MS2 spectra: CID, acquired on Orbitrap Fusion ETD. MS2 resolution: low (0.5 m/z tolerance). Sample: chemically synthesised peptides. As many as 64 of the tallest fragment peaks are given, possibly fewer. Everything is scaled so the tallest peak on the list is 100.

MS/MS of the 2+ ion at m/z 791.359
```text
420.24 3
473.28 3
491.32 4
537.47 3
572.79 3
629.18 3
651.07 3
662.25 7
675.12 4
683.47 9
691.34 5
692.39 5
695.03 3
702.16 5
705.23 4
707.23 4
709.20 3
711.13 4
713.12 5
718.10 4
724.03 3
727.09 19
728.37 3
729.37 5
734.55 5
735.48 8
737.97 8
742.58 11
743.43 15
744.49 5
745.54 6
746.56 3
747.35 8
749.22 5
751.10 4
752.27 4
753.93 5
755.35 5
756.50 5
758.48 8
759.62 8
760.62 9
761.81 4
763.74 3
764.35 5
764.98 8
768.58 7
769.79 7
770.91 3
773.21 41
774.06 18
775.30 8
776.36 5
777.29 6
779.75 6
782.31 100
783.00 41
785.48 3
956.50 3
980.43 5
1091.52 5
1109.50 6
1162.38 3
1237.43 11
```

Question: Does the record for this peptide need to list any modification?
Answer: Yes, it carries carbamidomethylation on C6.

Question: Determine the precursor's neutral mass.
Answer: It comes to 1580.703 Da, via (m/z − 1.00728) × 2.

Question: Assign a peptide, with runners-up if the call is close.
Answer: {"ESKQEC(+57.02)EAEASSVK": "99%"}

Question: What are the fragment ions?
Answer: 420.24 (y4+), 491.32 (y5+), 683.47 (y12++), 691.34 (y7+), 727.09 (y13++), 782.31 (prec-H2O++), 980.43 (y9+), 1109.50 (y10+), 1162.38 (b10+), 1237.43 (y11+)

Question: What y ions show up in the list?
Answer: y4, y5, y7, y9, y10, y11, y12 and y13.

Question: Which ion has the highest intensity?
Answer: Ion prec-H2O++ is the peak at m/z 782.31: the whole peptide after loss of water.

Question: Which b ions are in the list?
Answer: b10.